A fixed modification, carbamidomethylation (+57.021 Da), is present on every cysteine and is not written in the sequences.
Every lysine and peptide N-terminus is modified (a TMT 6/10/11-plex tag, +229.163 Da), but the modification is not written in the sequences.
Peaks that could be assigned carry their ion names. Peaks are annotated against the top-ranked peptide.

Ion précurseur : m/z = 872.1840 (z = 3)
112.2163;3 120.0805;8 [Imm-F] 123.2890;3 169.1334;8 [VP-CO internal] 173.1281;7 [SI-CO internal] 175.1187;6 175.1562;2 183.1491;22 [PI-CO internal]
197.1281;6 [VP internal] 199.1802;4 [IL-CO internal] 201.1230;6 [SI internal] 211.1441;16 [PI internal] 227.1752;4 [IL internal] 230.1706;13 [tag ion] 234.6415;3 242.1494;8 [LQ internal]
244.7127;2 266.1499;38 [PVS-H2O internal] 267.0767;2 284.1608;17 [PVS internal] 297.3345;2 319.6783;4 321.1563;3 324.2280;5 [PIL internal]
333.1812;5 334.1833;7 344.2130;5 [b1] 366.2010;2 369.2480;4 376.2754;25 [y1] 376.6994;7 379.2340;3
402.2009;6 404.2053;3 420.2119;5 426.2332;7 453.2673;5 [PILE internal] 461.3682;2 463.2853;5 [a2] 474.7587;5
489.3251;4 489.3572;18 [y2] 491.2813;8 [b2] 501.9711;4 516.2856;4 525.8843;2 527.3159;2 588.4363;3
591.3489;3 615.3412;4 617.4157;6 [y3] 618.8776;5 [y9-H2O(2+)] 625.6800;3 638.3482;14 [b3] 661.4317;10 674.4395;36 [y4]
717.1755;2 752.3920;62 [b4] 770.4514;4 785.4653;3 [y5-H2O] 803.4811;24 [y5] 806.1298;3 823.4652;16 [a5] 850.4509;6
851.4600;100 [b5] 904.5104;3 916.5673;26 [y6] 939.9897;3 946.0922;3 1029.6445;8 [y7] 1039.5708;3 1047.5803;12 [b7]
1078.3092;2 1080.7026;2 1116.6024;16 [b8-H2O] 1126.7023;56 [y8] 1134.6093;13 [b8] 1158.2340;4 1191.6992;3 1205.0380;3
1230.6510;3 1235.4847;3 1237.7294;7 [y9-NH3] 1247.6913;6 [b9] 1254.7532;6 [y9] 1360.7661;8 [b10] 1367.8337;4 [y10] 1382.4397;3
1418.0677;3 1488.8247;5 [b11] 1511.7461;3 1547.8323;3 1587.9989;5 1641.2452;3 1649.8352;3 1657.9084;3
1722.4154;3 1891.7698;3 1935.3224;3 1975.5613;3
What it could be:
  NFFNVPVSILQPILEGQIK (very high, 99%)
Formula: C118[13C]8H202N26[15N]2O31 | Matched intensity: 76% | Bond coverage: 17 of 18 | Measured neutral mass: 2613.530 Da

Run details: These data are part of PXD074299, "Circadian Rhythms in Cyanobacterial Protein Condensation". The biological source of the sample is Synechococcus elongatus PCC 7942 = FACHB-805. The protease used was trypsin. Instrument and fragmentation method: Orbitrap Fusion Lumos, HCD.